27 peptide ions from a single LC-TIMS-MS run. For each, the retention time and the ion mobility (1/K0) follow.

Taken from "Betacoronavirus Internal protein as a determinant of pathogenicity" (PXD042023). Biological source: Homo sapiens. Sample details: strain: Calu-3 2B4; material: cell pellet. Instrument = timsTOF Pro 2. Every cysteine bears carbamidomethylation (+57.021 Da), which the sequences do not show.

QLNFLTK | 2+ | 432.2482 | 29.4 min | 0.794
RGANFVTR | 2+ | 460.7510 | 9.5 min | 0.783
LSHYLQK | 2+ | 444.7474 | 9.8 min | 0.800
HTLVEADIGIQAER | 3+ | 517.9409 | 30.7 min | 0.848
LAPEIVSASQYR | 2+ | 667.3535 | 30.9 min | 0.938
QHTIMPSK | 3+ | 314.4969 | 9.2 min | 0.678
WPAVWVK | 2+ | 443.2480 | 38.3 min | 0.786
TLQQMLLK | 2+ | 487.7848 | 33.8 min | 0.848
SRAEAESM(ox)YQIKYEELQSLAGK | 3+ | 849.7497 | 34.6 min | 0.964
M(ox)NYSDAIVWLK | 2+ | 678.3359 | 42.3 min | 0.974
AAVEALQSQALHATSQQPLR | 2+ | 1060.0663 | 33.5 min | 1.312
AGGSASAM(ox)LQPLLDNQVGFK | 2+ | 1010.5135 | 42.0 min | 1.163
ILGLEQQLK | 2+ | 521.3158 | 34.7 min | 0.860
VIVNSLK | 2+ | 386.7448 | 18.6 min | 0.758
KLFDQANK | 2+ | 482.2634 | 11.5 min | 0.805
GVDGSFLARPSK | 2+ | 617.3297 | 22.1 min | 0.925
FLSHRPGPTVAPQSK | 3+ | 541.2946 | 15.8 min | 0.799
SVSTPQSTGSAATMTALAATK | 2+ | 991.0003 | 32.9 min | 1.186
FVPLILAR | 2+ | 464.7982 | 42.0 min | 0.833
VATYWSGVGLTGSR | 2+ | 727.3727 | 37.8 min | 1.003
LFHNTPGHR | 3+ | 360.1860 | 8.2 min | 0.693
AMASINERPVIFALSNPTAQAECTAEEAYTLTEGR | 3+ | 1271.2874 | 50.8 min | 1.200
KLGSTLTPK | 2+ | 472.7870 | 12.1 min | 0.833
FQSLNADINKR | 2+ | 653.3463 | 20.4 min | 0.963
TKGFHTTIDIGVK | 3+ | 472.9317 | 24.3 min | 0.816
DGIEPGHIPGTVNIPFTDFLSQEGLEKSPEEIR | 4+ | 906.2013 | 51.1 min | 0.962
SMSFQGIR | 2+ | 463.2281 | 25.9 min | 0.792